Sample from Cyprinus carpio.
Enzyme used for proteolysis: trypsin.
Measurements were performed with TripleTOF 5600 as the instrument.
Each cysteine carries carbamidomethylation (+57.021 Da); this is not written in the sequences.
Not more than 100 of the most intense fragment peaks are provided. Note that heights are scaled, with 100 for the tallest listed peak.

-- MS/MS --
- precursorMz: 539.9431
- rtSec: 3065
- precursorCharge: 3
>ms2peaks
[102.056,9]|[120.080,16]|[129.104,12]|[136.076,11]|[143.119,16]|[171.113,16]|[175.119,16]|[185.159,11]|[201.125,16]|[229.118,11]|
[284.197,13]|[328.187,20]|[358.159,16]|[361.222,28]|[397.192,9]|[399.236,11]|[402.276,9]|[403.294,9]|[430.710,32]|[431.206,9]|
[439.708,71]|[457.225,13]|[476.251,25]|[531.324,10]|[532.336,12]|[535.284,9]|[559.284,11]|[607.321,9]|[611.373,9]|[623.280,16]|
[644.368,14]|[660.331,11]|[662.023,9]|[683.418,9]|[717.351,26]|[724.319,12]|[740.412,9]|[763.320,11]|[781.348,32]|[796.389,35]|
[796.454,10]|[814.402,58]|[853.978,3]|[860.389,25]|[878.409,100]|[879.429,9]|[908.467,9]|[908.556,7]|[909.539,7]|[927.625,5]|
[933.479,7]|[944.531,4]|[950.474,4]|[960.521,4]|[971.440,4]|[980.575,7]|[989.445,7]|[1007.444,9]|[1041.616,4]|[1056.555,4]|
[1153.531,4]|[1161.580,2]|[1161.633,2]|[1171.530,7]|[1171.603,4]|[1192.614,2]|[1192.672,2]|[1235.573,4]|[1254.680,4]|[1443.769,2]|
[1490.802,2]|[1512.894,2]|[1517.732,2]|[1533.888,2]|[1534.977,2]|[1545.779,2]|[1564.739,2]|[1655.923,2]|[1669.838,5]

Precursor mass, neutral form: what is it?
By the relation M = (m/z − 1.00728) × 3, M is 1616.807 Da.

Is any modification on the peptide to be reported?
Yes - oxidation on M11.

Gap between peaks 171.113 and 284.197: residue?
Peak-to-peak difference 113.084; matches leucine or isoleucine (L/I), residue mass 113.084.

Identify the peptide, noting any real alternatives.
{"AVLVDLEPGTM[Oxidation]DSVR": "high"}

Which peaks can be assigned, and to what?
y1 +R: 175.119
y3 +SV: 361.222
y4 +D: 476.251
y5 +M[Oxidation]: 623.280
y6 +T: 724.319
y7 +G: 781.348
y8 +P: 878.409
y8++: 439.708
y9 +E: 1007.444
y11 +DL: 1235.573
b2 +AV: 171.113
b3 +L: 284.197
b6 +VDL: 611.373
b7 +E: 740.412
y5-CH4SO: 559.284
y6-CH4SO: 660.331
y7-CH4SO: 717.351
y8-CH4SO: 814.402
y8-H2O: 860.389
y9-H2O: 989.445
a2: 143.119
DL-CO internal: 201.125
DL internal: 229.118
LVD internal: 328.187
DLE internal: 358.159
immonium E: 102.056

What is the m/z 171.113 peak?
The peak at m/z 171.113 belongs to b2, i.e. the first 2 residues (AV), charge 1+.